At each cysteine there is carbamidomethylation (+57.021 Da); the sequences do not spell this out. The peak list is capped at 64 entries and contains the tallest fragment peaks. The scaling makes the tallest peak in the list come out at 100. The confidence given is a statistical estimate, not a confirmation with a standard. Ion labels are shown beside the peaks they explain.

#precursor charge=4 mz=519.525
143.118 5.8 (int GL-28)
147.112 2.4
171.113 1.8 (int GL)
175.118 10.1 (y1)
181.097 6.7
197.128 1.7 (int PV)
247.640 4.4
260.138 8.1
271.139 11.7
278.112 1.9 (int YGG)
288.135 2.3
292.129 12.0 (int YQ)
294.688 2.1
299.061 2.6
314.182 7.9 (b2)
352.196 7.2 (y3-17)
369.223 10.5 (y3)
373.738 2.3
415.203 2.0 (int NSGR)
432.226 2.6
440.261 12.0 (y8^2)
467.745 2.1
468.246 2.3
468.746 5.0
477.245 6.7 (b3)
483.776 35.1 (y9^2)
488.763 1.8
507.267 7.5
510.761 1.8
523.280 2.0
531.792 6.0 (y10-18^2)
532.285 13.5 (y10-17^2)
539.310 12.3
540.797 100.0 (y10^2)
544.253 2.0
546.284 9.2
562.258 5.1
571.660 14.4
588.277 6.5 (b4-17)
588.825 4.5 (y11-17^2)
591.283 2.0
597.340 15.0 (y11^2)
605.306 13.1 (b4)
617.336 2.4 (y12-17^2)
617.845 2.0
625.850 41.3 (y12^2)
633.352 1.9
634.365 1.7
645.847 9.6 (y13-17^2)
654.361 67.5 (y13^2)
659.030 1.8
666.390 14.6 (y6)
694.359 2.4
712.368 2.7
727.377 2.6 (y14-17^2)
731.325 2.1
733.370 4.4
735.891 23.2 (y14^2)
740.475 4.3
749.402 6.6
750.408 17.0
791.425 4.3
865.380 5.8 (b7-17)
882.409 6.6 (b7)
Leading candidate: AK(gg)YQYGGLNSGRPVTPPR (confident)
Mods: a diglycine remnant of ubiquitin on K2 | Calculated mass: 2074.0708 Da | Cleavages seen: 12 of 17 | Neutral mass: 2074.071 Da | Residues the ladder does not order: A1-K2, G11-R12, P13-T15

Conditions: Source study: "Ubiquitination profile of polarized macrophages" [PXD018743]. Derived from Mus musculus. Conditions of this sample: material: macrophages; treatment: vehicle (PBS); extract: K-ε-GG ubiquitin remnant peptide enrichment. Enzyme: trypsin. Instrument = Q Exactive; fragmentation = HCD.